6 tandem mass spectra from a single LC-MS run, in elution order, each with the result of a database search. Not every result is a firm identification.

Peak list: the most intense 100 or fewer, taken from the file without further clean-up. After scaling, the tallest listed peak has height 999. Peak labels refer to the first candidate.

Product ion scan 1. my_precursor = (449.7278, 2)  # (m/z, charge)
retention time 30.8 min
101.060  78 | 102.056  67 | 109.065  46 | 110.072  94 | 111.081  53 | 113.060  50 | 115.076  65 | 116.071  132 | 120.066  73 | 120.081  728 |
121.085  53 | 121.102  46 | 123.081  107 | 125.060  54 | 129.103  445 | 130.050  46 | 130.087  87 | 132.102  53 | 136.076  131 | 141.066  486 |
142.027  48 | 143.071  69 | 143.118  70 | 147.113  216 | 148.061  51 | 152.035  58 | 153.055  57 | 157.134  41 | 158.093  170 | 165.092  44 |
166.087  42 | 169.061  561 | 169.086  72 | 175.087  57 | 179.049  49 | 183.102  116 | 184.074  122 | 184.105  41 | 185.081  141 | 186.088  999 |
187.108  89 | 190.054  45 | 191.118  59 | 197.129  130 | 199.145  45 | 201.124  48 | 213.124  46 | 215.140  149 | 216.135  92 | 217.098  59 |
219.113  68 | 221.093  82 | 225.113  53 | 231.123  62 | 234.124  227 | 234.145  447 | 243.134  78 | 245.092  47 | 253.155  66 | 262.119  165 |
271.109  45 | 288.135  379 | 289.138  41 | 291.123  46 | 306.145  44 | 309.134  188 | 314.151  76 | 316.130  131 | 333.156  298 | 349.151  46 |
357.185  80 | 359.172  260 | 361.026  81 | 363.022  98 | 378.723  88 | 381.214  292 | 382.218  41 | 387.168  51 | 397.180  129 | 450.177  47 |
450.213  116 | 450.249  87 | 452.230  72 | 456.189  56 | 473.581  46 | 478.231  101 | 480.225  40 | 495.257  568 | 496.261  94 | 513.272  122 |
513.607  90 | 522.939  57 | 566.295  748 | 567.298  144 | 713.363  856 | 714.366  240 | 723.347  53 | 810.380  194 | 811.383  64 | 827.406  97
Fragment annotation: 147.113 y1, 234.145 y2, 381.214 y3, 495.257 y4, 566.295 y5, 713.363 y6, 357.185 y6^2, 827.406 y7, 186.088 b2, 333.156 b3, 129.103 y1-H2O, 130.087 y1-NH3, 216.135 y2-H2O, 478.231 y4-NH3, 810.380 y7-NH3, 169.061 b2-NH3, 316.130 b3-NH3, 387.168 b4-NH3, 158.093 a2, 191.118 int(FA-CO), 219.113 int(FA), 234.124 int(NF-CO), 262.119 int(NF), 349.151 int(NFS), 480.225 int(FANF), 120.081 imm(F), 121.085 imm(F) isotope, 382.218 y3 isotope, 496.261 y4 isotope, 567.298 y5 isotope, 714.366 y6 isotope, 811.383 y7-NH3 isotope
Leading candidate: ANFANFSK
Confidence: secure
Chemical formula: C41H59N11O12
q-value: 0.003
Protein's organism: Mus musculus
Stretches of unproven order: none

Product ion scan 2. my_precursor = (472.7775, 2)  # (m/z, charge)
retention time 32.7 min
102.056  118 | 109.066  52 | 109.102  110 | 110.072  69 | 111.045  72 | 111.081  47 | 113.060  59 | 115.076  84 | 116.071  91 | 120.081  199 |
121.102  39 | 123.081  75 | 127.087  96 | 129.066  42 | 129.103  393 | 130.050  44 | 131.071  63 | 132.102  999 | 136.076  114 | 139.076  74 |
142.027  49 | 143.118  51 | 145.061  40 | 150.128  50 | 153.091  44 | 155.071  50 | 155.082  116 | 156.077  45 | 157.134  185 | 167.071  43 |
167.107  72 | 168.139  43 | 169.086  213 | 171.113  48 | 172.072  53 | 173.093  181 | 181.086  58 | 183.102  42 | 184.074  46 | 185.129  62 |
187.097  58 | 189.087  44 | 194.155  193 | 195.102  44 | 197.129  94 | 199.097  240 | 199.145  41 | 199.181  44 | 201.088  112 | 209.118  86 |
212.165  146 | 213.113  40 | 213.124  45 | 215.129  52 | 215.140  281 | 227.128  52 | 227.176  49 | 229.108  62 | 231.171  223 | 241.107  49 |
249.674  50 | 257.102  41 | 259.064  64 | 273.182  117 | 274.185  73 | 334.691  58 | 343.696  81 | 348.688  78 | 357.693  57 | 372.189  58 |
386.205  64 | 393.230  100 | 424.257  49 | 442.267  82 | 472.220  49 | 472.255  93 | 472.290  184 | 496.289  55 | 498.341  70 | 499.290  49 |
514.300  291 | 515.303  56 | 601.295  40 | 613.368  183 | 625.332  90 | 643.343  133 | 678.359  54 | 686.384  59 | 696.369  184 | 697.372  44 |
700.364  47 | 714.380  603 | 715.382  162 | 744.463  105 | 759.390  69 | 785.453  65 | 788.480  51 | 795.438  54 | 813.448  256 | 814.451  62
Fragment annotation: 132.102 y1, 231.171 y2, 744.463 y8, 201.088 b2, 442.267 b4, 499.290 b5, 643.343 b7, 714.380 b8, 357.693 b8^2, 813.448 b9, 424.257 b4-H2O, 625.332 b7-H2O, 696.369 b8-H2O, 348.688 b8-H2O^2, 795.438 b9-H2O, 173.093 a2, 686.384 a8, 785.453 a9, 102.056 imm(E), 697.372 b8-H2O isotope, 715.382 b8 isotope, 814.451 b9 isotope
Leading candidate: AEKLGGSAVI
Confidence: probable
Chemical formula: C41H73N11O14
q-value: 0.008
Protein's organism: Mus musculus
Stretches of unproven order: A1-E2, K3-L4, G6-S7

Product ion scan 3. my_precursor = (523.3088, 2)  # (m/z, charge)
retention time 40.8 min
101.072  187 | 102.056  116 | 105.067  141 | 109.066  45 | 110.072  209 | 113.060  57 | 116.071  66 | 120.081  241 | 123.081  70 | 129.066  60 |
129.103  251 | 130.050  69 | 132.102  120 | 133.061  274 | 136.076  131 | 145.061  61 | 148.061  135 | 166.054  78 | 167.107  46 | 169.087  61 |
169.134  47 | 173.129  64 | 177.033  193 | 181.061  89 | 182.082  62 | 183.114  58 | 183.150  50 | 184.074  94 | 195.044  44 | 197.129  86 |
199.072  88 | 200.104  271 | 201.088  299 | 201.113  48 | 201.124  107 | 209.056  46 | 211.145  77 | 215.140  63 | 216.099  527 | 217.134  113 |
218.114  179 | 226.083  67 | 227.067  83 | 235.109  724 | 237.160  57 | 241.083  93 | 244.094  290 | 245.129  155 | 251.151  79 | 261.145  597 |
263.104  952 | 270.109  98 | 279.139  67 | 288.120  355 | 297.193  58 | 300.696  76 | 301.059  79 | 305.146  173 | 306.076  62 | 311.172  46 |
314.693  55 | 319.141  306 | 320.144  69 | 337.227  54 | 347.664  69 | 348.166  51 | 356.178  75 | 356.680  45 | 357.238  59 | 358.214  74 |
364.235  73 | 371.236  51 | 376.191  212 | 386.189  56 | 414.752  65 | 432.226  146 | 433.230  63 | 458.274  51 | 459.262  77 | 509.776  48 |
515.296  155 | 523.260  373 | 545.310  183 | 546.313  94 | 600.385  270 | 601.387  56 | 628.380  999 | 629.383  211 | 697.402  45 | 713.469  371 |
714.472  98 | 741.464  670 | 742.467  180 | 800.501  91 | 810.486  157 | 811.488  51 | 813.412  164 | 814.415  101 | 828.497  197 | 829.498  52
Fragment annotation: none
Leading candidate: none found

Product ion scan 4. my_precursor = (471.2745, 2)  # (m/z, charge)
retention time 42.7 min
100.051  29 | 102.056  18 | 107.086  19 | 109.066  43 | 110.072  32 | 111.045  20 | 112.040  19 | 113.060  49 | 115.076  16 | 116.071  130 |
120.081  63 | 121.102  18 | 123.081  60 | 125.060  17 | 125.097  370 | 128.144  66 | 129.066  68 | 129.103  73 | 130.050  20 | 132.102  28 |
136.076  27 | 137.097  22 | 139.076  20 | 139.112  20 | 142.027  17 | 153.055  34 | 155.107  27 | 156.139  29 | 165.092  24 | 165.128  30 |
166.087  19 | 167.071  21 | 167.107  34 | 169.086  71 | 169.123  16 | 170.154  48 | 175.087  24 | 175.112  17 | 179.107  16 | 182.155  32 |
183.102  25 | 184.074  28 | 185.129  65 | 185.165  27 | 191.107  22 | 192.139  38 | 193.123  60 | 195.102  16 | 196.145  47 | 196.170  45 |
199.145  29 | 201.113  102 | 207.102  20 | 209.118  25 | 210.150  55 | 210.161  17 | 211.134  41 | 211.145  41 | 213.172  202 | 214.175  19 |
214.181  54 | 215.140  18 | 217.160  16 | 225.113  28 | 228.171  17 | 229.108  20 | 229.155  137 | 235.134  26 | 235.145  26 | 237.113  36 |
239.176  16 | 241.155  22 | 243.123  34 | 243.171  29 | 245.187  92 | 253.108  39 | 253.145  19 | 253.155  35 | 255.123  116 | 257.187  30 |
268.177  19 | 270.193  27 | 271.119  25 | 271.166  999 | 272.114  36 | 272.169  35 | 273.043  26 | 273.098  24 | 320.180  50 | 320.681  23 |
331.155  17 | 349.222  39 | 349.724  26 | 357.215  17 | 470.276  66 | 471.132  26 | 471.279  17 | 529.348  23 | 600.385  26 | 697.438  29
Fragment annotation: none
Leading candidate: not identified

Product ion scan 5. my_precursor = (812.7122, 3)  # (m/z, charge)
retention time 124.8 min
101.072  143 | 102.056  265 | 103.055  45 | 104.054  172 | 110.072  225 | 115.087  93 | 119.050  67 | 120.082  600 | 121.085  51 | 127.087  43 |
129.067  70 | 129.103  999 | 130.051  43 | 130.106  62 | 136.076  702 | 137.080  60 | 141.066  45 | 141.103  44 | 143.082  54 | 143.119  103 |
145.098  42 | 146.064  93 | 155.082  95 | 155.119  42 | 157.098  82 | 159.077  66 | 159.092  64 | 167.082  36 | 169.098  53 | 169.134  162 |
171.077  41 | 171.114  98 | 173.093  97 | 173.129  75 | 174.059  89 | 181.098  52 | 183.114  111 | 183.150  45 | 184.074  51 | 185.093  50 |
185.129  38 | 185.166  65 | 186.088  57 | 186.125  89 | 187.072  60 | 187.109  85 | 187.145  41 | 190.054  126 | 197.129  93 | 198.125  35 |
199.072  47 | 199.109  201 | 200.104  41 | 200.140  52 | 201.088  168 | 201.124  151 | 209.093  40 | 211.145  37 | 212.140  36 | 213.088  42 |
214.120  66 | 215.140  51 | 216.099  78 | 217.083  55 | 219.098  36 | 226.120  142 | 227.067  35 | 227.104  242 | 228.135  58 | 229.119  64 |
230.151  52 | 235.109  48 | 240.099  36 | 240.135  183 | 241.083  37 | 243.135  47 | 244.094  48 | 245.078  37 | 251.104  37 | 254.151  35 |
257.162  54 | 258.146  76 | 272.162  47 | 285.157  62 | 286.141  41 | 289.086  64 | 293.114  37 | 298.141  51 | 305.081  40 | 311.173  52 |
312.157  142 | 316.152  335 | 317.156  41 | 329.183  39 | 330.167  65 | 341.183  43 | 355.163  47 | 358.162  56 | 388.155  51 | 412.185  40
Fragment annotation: none
Leading candidate: no reliable match

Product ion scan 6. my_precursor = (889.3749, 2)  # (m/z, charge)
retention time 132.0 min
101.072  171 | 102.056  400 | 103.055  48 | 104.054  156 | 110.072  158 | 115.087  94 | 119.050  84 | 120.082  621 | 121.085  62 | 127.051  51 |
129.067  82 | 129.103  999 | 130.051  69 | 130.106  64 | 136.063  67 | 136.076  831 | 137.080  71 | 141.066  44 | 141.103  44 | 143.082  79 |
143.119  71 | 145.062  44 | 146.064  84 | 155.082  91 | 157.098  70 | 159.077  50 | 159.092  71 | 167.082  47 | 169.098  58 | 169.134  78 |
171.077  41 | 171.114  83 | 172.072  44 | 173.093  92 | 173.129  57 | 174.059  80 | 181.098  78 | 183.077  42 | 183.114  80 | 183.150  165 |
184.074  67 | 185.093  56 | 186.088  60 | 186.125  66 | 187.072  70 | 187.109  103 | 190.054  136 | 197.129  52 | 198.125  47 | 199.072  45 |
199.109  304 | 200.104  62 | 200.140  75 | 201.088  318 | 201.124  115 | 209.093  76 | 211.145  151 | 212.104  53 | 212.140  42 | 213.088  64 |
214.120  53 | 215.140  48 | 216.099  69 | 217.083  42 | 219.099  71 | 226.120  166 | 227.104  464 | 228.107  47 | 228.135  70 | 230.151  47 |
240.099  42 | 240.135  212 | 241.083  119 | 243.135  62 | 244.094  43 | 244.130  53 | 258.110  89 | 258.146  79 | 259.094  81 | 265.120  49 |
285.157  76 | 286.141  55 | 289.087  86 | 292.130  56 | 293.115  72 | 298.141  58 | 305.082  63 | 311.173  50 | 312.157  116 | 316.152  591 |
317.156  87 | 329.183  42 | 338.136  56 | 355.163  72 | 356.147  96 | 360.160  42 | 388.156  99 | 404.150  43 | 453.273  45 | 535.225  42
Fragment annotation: none
Leading candidate: none found

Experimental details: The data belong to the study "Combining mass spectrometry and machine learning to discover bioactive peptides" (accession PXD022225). The sample originates from Mus musculus. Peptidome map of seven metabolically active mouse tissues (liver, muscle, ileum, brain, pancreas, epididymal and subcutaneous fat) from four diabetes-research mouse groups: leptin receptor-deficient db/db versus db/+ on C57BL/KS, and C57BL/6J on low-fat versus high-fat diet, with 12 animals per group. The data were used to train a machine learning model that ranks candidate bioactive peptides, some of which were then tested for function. Recorded for this sample: material: brain; strain: C57BL/KS; genotype: Lepr db/+; health: lean control; time: age 15 weeks. The samples were not digested with a protease. MS/MS fragmentation: HCD.